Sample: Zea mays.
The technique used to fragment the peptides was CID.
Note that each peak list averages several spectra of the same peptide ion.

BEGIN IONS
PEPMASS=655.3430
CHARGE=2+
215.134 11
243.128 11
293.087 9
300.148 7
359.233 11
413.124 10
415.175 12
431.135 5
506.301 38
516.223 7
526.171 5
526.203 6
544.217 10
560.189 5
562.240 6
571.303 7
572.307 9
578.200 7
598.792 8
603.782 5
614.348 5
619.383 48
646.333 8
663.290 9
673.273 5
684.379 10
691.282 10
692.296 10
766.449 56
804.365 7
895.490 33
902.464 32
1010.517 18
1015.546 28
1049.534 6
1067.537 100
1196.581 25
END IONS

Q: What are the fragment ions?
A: a2 at 215.134, b2 at 243.128, b3 at 300.148, y3 at 359.233, b4 at 415.175, internal EGDE at 431.135, y4 at 506.301, a5 at 516.223, b5-H2O at 526.203, b5 at 544.217, y10++ at 598.792, y5 at 619.383, p-H2O++ at 646.333, a6 at 663.290, b6-H2O at 673.273, b6 at 691.282, b6 iso1 at 692.296, y6 at 766.449, b7 at 804.365, y7 at 895.490, y8 at 1010.517, y9-H2O at 1049.534, y9 at 1067.537, y10 at 1196.581

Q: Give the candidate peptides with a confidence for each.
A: LEGDEFLFLAR
Est. probability: 99%

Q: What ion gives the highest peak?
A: It is y9 at m/z 1067.537: the last 9 residues (GDEFLFLAR), charge 1+.

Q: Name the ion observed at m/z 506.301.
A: At m/z 506.301: y4, corresponding to the last 4 residues (FLAR), charge 1+.

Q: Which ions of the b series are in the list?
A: b2, b3, b4, b5, b6 and b7.

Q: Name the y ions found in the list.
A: y3, y4, y5, y6, y7, y8, y9 and y10.